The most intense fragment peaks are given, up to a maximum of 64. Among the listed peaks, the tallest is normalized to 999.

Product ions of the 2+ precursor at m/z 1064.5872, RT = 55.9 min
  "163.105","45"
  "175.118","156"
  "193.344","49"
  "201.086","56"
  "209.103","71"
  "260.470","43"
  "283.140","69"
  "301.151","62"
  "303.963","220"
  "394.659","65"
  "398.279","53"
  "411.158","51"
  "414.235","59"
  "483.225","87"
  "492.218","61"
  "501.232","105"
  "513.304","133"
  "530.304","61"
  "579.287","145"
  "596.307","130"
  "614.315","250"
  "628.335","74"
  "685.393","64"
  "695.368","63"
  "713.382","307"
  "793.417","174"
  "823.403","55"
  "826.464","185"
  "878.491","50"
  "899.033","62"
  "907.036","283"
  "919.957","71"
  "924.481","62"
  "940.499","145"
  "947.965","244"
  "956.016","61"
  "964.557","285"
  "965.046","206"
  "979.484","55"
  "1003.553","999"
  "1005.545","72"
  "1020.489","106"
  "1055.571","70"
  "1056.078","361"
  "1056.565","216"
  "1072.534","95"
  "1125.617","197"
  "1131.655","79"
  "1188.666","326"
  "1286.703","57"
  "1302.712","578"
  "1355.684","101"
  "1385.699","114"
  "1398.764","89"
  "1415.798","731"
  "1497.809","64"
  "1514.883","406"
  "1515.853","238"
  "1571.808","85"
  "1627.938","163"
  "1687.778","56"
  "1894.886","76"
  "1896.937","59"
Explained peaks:
y(1): 175.118
y(4): 579.287
y(6): 793.417
y(8): 1003.553
y(9): 1131.655
y(10): 1188.666
y(11): 1302.712
y(12): 1415.798
y(13): 1514.883
y(14): 1627.938
y(16)²⁺: 907.036
y(17)²⁺: 964.557
b(2): 201.086
b(5): 501.232
b(6): 614.315
b(7): 713.382
b(8): 826.464
b(9): 940.499
b(11): 1125.617
y(12)-NH3: 1398.764
b(5)-H2O: 483.225
b(6)-H2O: 596.307
b(7)-H2O: 695.368
precursor-H2O²⁺: 1055.571
precursor-NH3²⁺: 1056.078
int. N(deam)GK: 301.151
int. N(deam)GKL: 414.235
Proposed sequence: AEN(deam)GKLVINGKPITIFQER [99%]
Mass error: -4.2 ppm; Share of listed intensity explained: 67%; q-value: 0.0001; Measured neutral mass: 2127.160 Da

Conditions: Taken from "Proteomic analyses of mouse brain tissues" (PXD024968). Taxon: Mus musculus. The proteins underwent trypsin digestion. The peptide ions were fragmented by HCD; the mass spectrometer was Q Exactive HF.